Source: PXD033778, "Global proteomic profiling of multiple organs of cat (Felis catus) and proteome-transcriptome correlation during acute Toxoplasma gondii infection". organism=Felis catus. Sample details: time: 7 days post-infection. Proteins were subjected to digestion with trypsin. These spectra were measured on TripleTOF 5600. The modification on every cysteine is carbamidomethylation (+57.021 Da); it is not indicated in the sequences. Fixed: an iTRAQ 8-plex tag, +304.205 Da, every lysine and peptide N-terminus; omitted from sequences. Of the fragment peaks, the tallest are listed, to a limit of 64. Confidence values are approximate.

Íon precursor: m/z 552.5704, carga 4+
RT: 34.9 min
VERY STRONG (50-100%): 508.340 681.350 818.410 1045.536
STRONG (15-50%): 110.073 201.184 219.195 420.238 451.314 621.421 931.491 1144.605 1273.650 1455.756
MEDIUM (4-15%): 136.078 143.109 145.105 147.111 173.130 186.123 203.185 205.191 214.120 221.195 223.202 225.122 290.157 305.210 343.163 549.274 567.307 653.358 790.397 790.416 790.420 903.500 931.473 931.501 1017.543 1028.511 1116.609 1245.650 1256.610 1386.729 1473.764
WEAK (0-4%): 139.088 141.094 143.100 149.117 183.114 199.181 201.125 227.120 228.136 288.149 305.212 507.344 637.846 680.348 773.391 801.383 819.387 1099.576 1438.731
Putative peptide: DFNHINVELSLLGK (99%)
Mods: only the fixed ones
Error: -2.1 ppm
Share of listed intensity explained: 77%
From protein: Large ribosomal subunit protein uL6 (RPL9, A0ABI7YIG8)
Protein positions: 37-50
Organism: Felis catus
Order taken from the database: none
Peaks accounted for: 451.314 = y1, 508.340 = y2, 621.421 = y3, 420.238 = b1, 567.307 = b2, 681.350 = b3, 818.410 = b4, 931.491 = b5, 1045.536 = b6, 1144.605 = b7, 1273.650 = b8, 1386.729 = b9, 1473.764 = b10, 801.383 = b4-NH3, 1028.511 = b6-NH3, 1256.610 = b8-NH3, 1455.756 = b10-H2O, 653.358 = a3, 790.416 = a4, 903.500 = a5, 1017.543 = a6, 1116.609 = a7, 1245.650 = a8, 173.130 = internal LS-CO, 183.114 = internal LS-H2O, 186.123 = internal NV-CO, 201.125 = internal LS, 214.120 = internal NV, 228.136 = internal IN, 343.163 = internal NVE, 110.073 = imm. H, 305.212 = whole tag